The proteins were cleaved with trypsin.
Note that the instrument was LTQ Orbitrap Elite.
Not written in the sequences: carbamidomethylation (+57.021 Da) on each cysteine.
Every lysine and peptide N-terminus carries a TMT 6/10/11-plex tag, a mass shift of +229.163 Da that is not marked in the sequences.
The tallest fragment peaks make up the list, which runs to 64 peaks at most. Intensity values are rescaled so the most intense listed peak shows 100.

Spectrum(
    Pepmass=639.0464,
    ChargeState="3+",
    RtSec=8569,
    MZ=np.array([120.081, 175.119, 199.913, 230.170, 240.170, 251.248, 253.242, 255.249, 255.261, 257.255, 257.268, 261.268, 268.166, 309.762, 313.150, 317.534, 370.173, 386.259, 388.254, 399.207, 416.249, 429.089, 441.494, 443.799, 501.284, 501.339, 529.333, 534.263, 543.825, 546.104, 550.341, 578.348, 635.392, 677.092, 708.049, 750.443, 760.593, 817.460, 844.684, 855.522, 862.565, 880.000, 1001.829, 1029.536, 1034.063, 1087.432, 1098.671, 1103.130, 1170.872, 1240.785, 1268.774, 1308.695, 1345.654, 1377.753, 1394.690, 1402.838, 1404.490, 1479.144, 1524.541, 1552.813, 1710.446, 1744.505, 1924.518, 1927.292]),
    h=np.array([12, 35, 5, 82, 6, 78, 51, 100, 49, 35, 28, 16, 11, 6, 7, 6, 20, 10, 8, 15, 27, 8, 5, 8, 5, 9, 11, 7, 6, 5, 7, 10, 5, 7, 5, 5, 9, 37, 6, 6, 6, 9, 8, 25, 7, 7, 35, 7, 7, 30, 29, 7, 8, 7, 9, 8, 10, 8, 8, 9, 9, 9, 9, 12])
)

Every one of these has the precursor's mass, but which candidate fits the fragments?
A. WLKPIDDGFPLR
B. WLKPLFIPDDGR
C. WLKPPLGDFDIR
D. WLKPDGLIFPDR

Best fit: D
Counting the matched b and y ions gives 6 for A, 6 for B, 6 for C and 11 for D.

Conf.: 99%
Ion assignments: 120.081 imm(F) | 175.119 y1 | 230.170 tag ion | 370.173 y3-NH3 | 388.254 a1 | 416.249 b1 | 443.799 b3(2+) | 501.339 a2 | 529.333 b2 | 534.263 y4 | 578.348 b6(2+) | 750.443 y11(2+) | 817.460 y7 | 1029.536 y9 | 1098.671 b5 | 1240.785 a7 | 1268.774 b7